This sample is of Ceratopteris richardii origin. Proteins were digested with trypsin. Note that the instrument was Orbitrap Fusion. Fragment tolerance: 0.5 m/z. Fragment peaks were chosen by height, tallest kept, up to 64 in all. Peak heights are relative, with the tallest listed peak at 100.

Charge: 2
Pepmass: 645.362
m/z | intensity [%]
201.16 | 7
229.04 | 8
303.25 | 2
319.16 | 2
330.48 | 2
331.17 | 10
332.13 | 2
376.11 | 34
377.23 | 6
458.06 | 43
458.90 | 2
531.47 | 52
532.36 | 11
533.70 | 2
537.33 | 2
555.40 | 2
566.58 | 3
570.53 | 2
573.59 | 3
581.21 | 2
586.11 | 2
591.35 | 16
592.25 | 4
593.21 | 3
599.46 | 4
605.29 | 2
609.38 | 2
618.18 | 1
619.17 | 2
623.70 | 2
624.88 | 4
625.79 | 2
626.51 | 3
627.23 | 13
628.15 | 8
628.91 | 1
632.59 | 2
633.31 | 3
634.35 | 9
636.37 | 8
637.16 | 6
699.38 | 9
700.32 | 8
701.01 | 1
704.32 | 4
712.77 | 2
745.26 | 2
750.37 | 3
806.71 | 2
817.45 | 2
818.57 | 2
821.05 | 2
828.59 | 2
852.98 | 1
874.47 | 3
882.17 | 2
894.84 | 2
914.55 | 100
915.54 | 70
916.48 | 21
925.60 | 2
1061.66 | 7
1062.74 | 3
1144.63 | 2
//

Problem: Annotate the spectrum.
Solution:
591.35 y5
704.32 y6 +L
817.45 y7 +L
914.55 y8 +P
458.06 y8++
1061.66 y9 +F
531.47 y9++
229.04 b2 +DL
376.11 b3 +F
699.38 b6 +PLL
201.16 a2
636.37 p-H2O++
377.23 b3 M+1
592.25 y5 M+1
915.54 y8 M+1
1062.74 y9 M+1

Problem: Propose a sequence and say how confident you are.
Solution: DLFPLLPEAFK, very strong, 99%